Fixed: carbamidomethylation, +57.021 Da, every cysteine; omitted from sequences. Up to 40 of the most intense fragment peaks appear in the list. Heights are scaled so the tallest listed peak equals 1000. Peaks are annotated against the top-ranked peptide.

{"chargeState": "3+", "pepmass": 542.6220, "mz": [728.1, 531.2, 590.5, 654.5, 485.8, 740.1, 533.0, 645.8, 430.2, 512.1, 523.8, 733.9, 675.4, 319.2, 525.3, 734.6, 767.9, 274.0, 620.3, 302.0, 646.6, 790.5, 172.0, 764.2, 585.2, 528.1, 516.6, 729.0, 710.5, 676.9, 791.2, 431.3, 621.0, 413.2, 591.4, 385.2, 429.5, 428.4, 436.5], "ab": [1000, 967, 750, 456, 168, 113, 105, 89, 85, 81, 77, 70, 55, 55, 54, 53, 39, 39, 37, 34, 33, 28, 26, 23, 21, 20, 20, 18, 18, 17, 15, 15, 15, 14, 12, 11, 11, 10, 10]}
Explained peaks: y9^2 533.0 | y10^2 590.5 | y11^2 654.5 | y12^2 728.1 | y12^3 485.8 | b2 172.0 | b3 319.2 | b3-17 302.0 | b4-17 430.2 | y11-18^2 or y11-17^2 645.8 | b4-17 M+1 431.3
Matches:
1) GNFQDAEAFELLK[+8.0142]K[+8.0142] (0.85)
Calculated monoisotopic mass: 1624.8432 Da
Error: +0.6 ppm
Bond coverage: 4 of 13
Protein match: Peptidase M16 family protein (NWMN_1188, A0A0H3K8A8)
Measured neutral mass: 1624.844 Da

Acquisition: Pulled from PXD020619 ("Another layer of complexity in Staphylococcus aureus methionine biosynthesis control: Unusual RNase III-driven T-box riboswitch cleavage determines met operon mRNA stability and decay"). The sample was prepared from Staphylococcus aureus subsp. aureus str. Newman. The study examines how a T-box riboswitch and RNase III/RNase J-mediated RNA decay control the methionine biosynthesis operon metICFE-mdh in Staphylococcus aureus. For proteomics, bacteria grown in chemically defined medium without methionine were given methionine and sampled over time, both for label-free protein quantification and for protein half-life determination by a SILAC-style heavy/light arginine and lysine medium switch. Sample details: strain: Newman; material: cells; medium: chemically defined medium without methionine; treatment: methionine addition after methionine deprivation; dose: 10 mM methionine. Peptides were generated by digestion with trypsin. Fragment m/z values are accurate only to about 0.5.